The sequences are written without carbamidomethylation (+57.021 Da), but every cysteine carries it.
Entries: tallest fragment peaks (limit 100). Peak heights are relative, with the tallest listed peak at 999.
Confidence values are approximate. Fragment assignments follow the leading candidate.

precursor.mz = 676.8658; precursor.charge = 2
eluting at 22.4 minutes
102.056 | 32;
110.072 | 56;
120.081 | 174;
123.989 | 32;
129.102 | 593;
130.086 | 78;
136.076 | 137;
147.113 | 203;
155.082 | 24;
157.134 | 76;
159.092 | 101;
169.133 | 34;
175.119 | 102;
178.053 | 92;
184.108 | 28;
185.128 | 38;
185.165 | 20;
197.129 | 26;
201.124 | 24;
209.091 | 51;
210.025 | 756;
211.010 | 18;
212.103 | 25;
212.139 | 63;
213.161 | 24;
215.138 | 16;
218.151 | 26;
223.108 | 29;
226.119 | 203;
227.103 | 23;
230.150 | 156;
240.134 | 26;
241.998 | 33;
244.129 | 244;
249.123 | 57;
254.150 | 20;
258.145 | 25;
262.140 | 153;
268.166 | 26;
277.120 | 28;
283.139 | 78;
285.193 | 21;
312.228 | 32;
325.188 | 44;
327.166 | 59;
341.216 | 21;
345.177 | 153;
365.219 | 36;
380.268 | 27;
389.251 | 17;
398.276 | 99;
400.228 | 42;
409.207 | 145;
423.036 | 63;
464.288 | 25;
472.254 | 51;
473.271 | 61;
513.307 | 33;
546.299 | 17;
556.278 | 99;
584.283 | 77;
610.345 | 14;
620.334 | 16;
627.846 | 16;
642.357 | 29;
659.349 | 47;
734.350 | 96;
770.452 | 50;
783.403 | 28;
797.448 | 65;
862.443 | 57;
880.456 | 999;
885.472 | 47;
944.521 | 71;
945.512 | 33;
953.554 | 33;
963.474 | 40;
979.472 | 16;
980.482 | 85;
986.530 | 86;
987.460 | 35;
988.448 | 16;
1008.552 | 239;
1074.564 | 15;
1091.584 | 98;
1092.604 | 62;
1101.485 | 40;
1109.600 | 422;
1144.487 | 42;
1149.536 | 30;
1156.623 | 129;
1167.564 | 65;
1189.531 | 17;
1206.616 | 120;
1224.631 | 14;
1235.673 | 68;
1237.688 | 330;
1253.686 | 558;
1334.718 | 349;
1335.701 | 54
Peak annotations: 120.08 is immonium F, 129.10 is y1-H2O, 130.09 is y1-NH3, 147.11 is y1, 184.11 is int(PN-CO), 212.10 is int(PN), 212.14 is int(KT-H2O), 226.12 is b2-H2O, 227.10 is b2-NH3, 230.15 is int(KT), 244.13 is b2, 262.14 is y2, 325.19 is int(PNL), 327.17 is b3-H2O, 345.18 is b3, 409.21 is y3, 472.25 is int(PNLF), 473.27 is b4, 546.30 is b9++, 556.28 is y4, 610.35 is y10-H2O++, 734.35 is int(PNLFFD), 783.40 is y6, 797.45 is b7, 862.44 is y7-H2O, 880.46 is y7, 944.52 is b8, 1008.55 is y8, 1074.56 is b9-NH3, 1091.58 is b9, 1109.60 is y9, 1206.62 is b10, 1237.69 is y10
What it could be:
1) DKTKPNLFFDK [99%]
Calculated monoisotopic mass: 1351.7136 Da; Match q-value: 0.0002; Species: Acanthamoeba castellanii; Neutral mass: 1351.717 Da; Order not shown by the fragments: N6-L7

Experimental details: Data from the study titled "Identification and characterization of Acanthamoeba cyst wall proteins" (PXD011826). Species sampled: Acanthamoeba castellanii str. Neff. Recorded for this sample: strain: Neff; material: purified mature cyst walls. enzyme=trypsin.